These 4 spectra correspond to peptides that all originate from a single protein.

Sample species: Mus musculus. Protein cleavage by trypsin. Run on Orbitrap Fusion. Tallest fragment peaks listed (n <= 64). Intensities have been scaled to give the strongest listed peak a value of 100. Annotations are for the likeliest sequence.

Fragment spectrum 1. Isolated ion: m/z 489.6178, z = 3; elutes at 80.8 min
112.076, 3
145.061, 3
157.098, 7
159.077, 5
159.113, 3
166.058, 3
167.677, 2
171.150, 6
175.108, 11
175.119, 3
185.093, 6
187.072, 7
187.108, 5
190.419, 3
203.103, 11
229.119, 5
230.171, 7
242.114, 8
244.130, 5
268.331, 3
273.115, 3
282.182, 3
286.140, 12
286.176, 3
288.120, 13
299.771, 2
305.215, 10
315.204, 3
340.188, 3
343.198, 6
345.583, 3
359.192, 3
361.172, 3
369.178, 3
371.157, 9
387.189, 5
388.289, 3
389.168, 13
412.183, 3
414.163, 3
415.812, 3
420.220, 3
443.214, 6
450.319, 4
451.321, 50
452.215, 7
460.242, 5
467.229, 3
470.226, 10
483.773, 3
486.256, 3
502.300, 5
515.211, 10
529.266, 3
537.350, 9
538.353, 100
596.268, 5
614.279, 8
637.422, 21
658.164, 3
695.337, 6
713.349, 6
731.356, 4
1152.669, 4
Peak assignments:
y1 +K(tmtpro): 451.321
y2 +S: 538.353
y3 +V: 637.422
b2 +TT: 203.103
b4 +GE: 389.168
b8: 731.356
b2-H2O: 185.093
b3-H2O: 242.114
b4-H2O: 371.157
b5-H2O: 470.226
b8-H2O: 713.349
a2: 175.108
a4: 361.172
internal SG: 145.061
internal GV: 157.098
internal TG: 159.077
internal VS-CO: 159.113
internal GE: 187.072
internal VS: 187.108
internal EV: 229.119
internal VSG: 244.130
internal GEV: 286.140
internal VVS: 286.176
internal TGE: 288.120
internal VVSG: 343.198
internal TGEV: 387.189
tag ion: 305.215
Possible sequences:
- TTGEVVSGVVSK(tmtpro) (99%)

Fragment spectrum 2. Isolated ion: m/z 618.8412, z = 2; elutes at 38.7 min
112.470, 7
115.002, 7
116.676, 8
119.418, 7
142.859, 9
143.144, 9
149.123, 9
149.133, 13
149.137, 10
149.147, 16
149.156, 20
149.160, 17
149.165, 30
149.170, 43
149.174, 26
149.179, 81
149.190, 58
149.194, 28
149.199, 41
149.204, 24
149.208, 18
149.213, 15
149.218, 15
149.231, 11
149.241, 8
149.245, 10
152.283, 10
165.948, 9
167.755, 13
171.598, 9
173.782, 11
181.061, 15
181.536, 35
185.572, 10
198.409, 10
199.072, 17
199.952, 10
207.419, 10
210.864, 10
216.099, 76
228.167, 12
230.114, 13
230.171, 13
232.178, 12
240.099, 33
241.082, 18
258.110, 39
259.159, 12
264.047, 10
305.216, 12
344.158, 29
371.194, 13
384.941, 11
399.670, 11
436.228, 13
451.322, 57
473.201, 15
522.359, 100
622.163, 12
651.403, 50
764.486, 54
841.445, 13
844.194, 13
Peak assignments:
y1 +K(tmtpro): 451.322
y2 +A: 522.359
y3 +E: 651.403
y4 +L: 764.486
b2 +SQ: 216.099
b3 +Q: 344.158
b4 +E: 473.201
b2-NH3: 199.072
internal QEL: 371.194
tag ion: 305.216
Possible sequences:
- SQQELEAK(tmtpro) (99%)

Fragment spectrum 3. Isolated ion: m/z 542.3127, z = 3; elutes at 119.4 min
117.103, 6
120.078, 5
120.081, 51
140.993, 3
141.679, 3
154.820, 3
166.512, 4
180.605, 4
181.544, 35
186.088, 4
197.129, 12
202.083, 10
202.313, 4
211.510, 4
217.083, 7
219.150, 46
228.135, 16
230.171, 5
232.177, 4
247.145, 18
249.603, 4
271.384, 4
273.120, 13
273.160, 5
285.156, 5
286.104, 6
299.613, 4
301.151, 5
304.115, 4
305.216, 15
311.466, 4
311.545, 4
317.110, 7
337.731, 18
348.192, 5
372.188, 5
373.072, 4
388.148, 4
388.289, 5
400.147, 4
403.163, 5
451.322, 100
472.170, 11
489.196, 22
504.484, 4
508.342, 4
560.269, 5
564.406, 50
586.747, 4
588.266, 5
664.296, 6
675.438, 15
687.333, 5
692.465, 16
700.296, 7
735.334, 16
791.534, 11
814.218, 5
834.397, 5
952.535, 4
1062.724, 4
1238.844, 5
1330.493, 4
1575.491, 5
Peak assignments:
y1 +K(tmtpro): 451.322
y2 +L: 564.406
y3 +Q: 692.465
y4 +V: 791.534
b2 +FV: 247.145
b3 +T: 348.192
b6 +DSN: 664.296
b7 +A: 735.334
b8 +V: 834.397
y3-NH3: 675.438
a2: 219.150
internal NA: 186.088
internal SN: 202.083
internal TD: 217.083
internal VQ: 228.135
internal SNA: 273.120
internal NAV: 285.156
internal TDS-H2O: 286.104
internal TDS: 304.115
internal DSN: 317.110
internal SNAV: 372.188
internal DSNA: 388.148
Imm-F: 120.081
tag ion: 305.216
Possible sequences:
- FVTDSNAVVQLK(tmtpro) (99%)

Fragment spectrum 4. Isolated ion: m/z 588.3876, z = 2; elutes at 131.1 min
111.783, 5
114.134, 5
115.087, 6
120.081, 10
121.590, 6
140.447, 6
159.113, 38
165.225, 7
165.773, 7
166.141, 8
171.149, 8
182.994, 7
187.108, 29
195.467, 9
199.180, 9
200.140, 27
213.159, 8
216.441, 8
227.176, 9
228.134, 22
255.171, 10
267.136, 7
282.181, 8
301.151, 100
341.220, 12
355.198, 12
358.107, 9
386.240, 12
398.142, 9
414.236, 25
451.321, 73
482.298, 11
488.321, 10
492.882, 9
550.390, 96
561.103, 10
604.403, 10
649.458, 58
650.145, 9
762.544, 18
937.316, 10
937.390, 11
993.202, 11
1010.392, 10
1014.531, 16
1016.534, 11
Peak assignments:
y1 +K(tmtpro): 451.321
y2 +V: 550.390
y3 +V: 649.458
y4 +L: 762.544
b2 +SV: 187.108
b3 +N: 301.151
b4 +L: 414.236
a2: 159.113
a4: 386.240
internal LL-CO: 199.180
internal NL-CO: 200.140
internal LV: 213.159
internal LL: 227.176
internal NL: 228.134
internal NLL: 341.220
Possible sequences:
- SVNLLVVK(tmtpro) (99%)

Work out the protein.
Cytoskeleton-associated protein 5 (Ckap5, A2AGT5).